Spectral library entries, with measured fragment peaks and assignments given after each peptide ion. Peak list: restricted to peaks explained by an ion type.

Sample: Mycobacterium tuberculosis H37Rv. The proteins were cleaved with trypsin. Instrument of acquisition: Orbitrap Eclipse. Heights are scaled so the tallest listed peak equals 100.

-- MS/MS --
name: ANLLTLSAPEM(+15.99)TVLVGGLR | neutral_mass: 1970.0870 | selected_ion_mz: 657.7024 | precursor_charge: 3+
169.061   7.9 b2-NH3 / 175.119   9.3 y1 / 186.087   47.3 b2 / 187.144   9.8 LT-CO internal / 215.139   7.9 LT internal /
227.103   13.0 PE internal / 271.177   6.5 a3 / 299.172   45.1 b3 / 345.225   4.9 y3 / 374.139   19.2 PEM(+15.99) internal /
402.247   53.1 y4 / 412.256   8.6 b4 / 475.187   6.4 PEM(+15.99)T internal / 495.294   10.7 b5-H2O / 501.315   51.6 y5 /
513.302   6.6 b5 / 562.327   7.3 y11-CH4SO++ / 585.323   20.8 y11-H2O++ / 594.328   50.0 y11++ / 608.376   8.1 b6-H2O /
614.399   100.0 y6 / 629.845   11.1 y12++ / 713.466   23.3 y7 / 766.447   6.1 b8-H2O / 814.515   29.6 y8 /
897.553   8.5 y9-CH4SO / 961.547   11.8 y9 / 1090.595   6.1 y10 / 1123.646   13.1 y11-CH4SO / 1169.627   5.5 y11-H2O /
1187.641   21.7 y11
Chance of being right: 0.99